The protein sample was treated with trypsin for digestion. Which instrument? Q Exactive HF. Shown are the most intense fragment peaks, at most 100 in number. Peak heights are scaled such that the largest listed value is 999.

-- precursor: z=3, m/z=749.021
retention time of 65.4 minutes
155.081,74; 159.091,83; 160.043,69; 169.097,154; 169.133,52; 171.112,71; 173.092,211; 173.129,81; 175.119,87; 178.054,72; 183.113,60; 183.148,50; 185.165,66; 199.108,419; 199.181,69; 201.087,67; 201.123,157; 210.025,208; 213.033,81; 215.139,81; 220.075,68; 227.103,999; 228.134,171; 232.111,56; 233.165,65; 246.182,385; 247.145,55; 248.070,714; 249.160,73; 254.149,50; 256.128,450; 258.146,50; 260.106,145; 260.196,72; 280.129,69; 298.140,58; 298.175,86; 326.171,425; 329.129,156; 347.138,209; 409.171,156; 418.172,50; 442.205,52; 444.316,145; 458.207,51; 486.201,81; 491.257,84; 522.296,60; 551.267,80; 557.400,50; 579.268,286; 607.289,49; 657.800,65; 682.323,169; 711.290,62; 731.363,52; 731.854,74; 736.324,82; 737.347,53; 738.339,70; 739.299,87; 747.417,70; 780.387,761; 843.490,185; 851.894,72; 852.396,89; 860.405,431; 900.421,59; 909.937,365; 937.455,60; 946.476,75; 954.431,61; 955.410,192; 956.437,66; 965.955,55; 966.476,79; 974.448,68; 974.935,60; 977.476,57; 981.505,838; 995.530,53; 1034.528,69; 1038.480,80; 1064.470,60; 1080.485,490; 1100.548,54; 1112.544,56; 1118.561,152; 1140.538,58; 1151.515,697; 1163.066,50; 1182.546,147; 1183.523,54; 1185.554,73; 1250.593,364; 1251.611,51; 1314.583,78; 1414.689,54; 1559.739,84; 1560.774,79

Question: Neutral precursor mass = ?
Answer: The neutral mass is 2244.041 Da, from (m/z − 1.00728) × 3.

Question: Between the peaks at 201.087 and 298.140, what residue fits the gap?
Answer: That is a gap of 97.053, so it matches proline (P) (residue mass 97.053).

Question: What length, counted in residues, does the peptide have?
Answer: It contains 19 residues.

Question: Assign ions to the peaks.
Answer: 173.09 -> a2 | 201.09 -> b2 | 246.18 -> y2 | 280.13 -> b3-H2O | 298.14 -> b3 | 326.17 -> int PEV | 329.13 -> int C(+57.02)PA | 409.17 -> b4-H2O | 486.20 -> int PEVC(+57.02) | 491.26 -> y8^2+ | 522.30 -> y4 | 551.27 -> y9-NH3^2+ | 579.27 -> int PAC(+57.02)LH | 607.29 -> int PQAYF | 682.32 -> y17^3+ | 731.85 -> y12^2+ | 736.32 -> b13-H2O^2+ | 780.39 -> y13^2+ | 851.89 -> y14-NH3^2+ | 852.40 -> y14-NH3^2+ 13C | 860.41 -> y14^2+ | 909.94 -> y15^2+ | 965.96 -> y16-NH3^2+ | 974.45 -> y16^2+ | 981.51 -> y8 | 1100.55 -> y9-H2O | 1118.56 -> y9

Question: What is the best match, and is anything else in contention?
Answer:
#1 EAPEVC(+57.02)PAC(+57.02)LHPQAYFEVK, 0.99